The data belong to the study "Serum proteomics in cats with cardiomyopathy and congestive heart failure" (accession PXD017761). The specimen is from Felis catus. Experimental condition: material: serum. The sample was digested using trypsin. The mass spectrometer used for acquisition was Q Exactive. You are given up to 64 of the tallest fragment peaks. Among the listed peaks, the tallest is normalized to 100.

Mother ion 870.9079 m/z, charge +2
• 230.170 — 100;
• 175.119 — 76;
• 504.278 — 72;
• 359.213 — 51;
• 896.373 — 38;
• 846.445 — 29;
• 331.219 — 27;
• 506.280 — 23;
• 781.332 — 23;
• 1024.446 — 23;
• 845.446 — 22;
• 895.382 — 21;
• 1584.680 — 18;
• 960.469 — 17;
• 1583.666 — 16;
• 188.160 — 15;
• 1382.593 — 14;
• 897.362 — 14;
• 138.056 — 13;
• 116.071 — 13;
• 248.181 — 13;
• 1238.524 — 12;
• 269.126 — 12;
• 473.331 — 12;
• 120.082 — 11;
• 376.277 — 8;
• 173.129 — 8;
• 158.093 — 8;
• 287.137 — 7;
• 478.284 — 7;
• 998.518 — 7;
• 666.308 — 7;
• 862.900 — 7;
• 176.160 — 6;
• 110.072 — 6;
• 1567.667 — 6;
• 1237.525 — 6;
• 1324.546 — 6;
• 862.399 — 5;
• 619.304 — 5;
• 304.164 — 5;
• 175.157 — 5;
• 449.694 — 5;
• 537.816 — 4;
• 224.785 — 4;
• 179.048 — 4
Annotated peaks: F immonium at 120.082, y1-NH3 at 158.093, y1 at 175.119, tag ion at 230.170, y2-NH3 at 287.137, y2 at 304.164, a1 at 331.219, b1 at 359.213, a2 at 478.284, y4 at 504.278, b2 at 506.280, b3 at 666.308, b4 at 781.332, y7 at 845.446, precursor-NH3(2+) at 862.399, precursor-NH3(2+) isotope at 862.900, b5 at 896.373, y8 at 960.469, b8 at 1237.525, b9 at 1324.546, y11 at 1382.593
Possible identities:
1. [TMT6plex]-EFC[Carbamidomethyl]N[Deamidated]DQVNSLER - 75%
2. [TMT6plex]-EFC[Carbamidomethyl]NDQVN[Deamidated]SLER - 25%
Too few site-determining ions to place the modification firmly.
Precursor neutral mass: 1739.801 Da